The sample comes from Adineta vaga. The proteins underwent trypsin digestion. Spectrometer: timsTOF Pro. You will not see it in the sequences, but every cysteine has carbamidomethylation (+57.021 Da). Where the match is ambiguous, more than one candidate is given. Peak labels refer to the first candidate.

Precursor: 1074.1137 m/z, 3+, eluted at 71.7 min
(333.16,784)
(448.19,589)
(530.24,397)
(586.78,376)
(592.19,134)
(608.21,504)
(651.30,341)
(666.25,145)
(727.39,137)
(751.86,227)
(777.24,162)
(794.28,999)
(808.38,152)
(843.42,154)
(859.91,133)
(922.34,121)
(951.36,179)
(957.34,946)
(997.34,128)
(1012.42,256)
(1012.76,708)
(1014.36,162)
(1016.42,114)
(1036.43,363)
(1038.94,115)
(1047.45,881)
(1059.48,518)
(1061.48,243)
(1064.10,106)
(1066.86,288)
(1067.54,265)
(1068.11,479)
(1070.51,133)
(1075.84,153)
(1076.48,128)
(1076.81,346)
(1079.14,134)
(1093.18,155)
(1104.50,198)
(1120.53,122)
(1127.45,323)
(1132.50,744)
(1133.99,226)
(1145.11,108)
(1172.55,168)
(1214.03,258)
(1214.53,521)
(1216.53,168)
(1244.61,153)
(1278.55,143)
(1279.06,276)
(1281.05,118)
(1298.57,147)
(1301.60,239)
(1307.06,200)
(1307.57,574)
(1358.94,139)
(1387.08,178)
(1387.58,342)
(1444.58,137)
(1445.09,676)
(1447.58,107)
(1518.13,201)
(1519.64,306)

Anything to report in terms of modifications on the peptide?
No modification to report.

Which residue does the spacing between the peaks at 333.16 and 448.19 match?
The peaks are 115.03 apart, matching aspartate (D) with residue mass 115.03.

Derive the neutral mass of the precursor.
Evaluating 3 × (m/z − 1.00728) gives 3219.319 Da.

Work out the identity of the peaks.
333.16: b3, 448.19: b4, 530.24: y9^2+, 586.78: y10^2+, 608.21: b5, 651.30: y11^2+, 727.39: y6, 794.28: b7, 808.38: y14^2+, 957.34: b8, 997.34: b9-NH3, 1012.42: y26^3+, 1012.76: y26^3+ isotope, 1014.36: b9, 1038.94: y18-NH3^2+, 1047.45: y18^2+, 1059.48: y9, 1068.11: p-H2O^3+, 1127.45: b10, 1132.50: y20^2+, 1172.55: y10, 1214.03: y21^2+, 1214.53: y21^2+ isotope, 1278.55: y22^2+, 1279.06: y22^2+ isotope, 1298.57: y23-NH3^2+, 1301.60: y11, 1307.06: y23^2+, 1307.57: y23^2+ isotope, 1387.08: y24^2+, 1387.58: y24^2+ isotope, 1444.58: y25^2+, 1518.13: y26^2+

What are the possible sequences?
NAFDCGEYGIGCCTNSLELGCDCLGHIK 99%